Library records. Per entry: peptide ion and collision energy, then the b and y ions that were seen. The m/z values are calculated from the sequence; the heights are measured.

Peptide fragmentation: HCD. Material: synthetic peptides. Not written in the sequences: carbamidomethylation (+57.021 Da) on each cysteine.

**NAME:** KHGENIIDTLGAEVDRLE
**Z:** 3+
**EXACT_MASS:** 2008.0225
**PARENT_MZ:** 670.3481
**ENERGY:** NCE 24
"mass","relative abundance","ion"
"148.0604","0.090","y1+"
"261.1445","0.060","y2+"
"266.1612","0.020","b2+"
"340.1797","0.040","b6++"
"380.6954","0.020","y6++"
"396.7218","0.080","b7++"
"416.2140","0.040","y7++"
"417.2456","0.070","y3+"
"444.7247","0.060","y8++"
"454.2352","0.130","b8++"
"501.2667","0.070","y9++"
"504.7591","0.520","b9++"
"532.2725","0.250","y4+"
"551.7906","0.040","y10++"
"561.3011","0.490","b10++"
"566.2681","0.010","b5+"
"589.8118","0.350","b11++"
"625.3304","0.350","b12++"
"631.3409","0.380","y5+"
"679.3522","0.100","b6+"
"689.8517","0.330","b13++"
"739.3859","0.090","b14++"
"760.3835","0.380","y6+"
"792.4363","0.070","b7+"
"796.8994","0.030","b15++"
"831.4207","0.210","y7+"
"874.9500","0.100","b16++"
"888.4421","1.000","y8+"
"907.4632","0.080","b8+"
"931.4919","0.090","b17++"
"1001.5262","0.060","y9+"
"1008.5109","0.140","b9+"
"1102.5739","0.030","y10+"
"1121.5950","0.070","b10+"
"1178.6165","0.030","b11+"
"1217.6008","0.040","y11+"
"1249.6536","0.010","b12+"

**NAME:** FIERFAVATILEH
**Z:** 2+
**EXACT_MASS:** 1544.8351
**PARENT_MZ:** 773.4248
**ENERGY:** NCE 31
"mass","relative abundance","ion"
"156.0768","1.000","y1+"
"261.1598","0.010","b2+"
"285.1194","0.250","y2+"
"398.2034","0.170","y3+"
"432.2423","0.020","b7++"
"467.7609","0.030","b8++"
"511.2875","0.030","y4+"
"518.2847","0.080","b9++"
"546.3035","0.020","b4+"
"574.8268","0.010","b10++"
"578.8273","0.020","y10++"
"612.3351","0.040","y5+"
"631.3688","0.020","b11++"
"683.3723","0.030","y6+"
"693.3719","0.020","b5+"
"764.4090","0.140","b6+"
"863.4774","0.060","b7+"
"934.5145","0.070","b8+"
"1000.5462","0.010","y9+"
"1035.5621","0.190","b9+"
"1148.6462","0.220","b10+"
"1261.7303","0.260","b11+"
"1390.7729","0.460","b12+"

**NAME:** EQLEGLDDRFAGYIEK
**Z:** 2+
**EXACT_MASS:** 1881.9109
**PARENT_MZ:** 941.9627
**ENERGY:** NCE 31
"mass","relative abundance","ion"
"147.1128","0.520","y1+"
"258.1085","1.000","b2+"
"276.1554","0.860","y2+"
"371.1925","0.270","b3+"
"389.2395","0.510","y3+"
"492.2691","0.020","y8++"
"500.2351","0.100","b4+"
"549.7825","0.100","y9++"
"552.3028","0.120","y4+"
"557.2566","0.060","b5+"
"602.2856","0.010","b10++"
"607.2960","0.010","y10++"
"609.3243","0.320","y5+"
"637.8042","0.020","b11++"
"663.8381","0.010","y11++"
"666.3149","0.110","b12++"
"670.3406","0.040","b6+"
"680.3614","0.120","y6+"
"692.3488","0.400","y12++"
"747.8466","0.170","b13++"
"756.8701","0.180","y13++"
"785.3676","0.030","b7+"
"804.3887","0.070","b14++"
"813.4121","0.510","y14++"
"827.4298","0.090","y7+"
"877.4414","0.220","y15++"
"900.3945","0.030","b8+"
"983.5309","0.330","y8+"
"1056.4956","0.090","b9+"
"1098.5579","0.420","y9+"
"1203.5641","0.050","b10+"
"1213.5848","0.290","y10+"
"1274.6012","0.160","b11+"
"1326.6688","0.090","y11+"
"1331.6227","0.210","b12+"
"1383.6903","0.560","y12+"
"1494.6859","0.420","b13+"
"1512.7329","0.310","y13+"
"1607.7700","0.300","b14+"
"1625.8170","0.210","y14+"
"1736.8126","0.190","b15+"